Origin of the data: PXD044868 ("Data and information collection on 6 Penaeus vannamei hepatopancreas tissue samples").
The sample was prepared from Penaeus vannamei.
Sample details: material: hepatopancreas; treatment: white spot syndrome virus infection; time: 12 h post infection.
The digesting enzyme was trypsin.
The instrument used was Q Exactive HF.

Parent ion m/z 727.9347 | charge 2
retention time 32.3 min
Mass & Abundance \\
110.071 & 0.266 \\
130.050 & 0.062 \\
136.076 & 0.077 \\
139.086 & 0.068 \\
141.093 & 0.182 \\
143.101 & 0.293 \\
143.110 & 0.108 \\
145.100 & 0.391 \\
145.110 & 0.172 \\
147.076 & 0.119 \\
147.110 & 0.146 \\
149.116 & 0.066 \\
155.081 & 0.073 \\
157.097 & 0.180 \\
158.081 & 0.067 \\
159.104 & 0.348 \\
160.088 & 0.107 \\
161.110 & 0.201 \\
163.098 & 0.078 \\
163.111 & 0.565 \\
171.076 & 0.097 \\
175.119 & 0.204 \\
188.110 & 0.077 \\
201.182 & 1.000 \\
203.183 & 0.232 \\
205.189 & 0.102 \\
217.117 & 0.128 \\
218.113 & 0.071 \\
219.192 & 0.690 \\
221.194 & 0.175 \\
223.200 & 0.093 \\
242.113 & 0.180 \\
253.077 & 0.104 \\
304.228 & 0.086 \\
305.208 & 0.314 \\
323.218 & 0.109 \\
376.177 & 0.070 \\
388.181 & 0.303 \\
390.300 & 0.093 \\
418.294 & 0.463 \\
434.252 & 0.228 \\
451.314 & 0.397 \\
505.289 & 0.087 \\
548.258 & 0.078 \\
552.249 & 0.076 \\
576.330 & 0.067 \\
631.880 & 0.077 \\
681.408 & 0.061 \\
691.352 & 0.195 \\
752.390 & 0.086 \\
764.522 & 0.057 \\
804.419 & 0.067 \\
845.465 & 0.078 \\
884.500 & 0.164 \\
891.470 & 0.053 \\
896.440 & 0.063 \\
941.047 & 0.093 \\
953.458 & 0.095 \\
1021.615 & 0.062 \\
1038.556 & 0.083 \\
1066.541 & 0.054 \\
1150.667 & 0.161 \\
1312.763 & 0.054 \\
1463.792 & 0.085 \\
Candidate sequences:
1. (+304.21)-EAADISLK(+304.21)	very likely, 90%
Mods: an iTRAQ 8-plex tag on the N-terminus and an iTRAQ 8-plex tag on K8 | Calculated mass: 1453.8602 Da | Precursor mass error: -3.7 ppm | Intensity explained: 14% | Cleavages seen: 6 of 7 | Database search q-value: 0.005
Peak labels: 451.314 y1, 764.522 y4, 1021.615 y7, 434.252 b1, 505.289 b2, 576.330 b3, 691.352 b4, 891.470 b6, 305.208 whole tag